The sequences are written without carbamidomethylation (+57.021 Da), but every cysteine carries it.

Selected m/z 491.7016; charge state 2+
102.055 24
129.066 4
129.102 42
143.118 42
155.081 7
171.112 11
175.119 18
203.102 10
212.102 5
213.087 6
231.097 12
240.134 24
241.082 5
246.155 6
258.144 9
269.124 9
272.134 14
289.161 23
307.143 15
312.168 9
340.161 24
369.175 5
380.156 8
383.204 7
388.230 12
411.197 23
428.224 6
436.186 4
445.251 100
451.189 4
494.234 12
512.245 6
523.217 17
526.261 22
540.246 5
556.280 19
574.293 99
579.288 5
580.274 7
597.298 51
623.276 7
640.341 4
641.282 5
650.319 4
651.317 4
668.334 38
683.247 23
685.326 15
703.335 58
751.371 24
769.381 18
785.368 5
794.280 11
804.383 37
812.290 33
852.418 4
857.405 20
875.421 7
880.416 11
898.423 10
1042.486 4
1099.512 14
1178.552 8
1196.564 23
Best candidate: GLECSECK
Confidence: good, 90%
Mods: only the fixed ones
Mass error: -0.9 ppm
Explained intensity: 20%
Backbone bonds with an ion: 5 of 7
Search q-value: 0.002
Order taken from the database: G1-L2, C7-K8
Labelled peaks:
102.055  imm E
129.102  y1-18
143.118  a2
171.112  b2
307.143  y2
436.186  y3
523.217  y4
683.247  y5
794.280  y6-18
812.290  y6

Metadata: Protease: trypsin. The mass spectrometer used for acquisition was Orbitrap Fusion Lumos.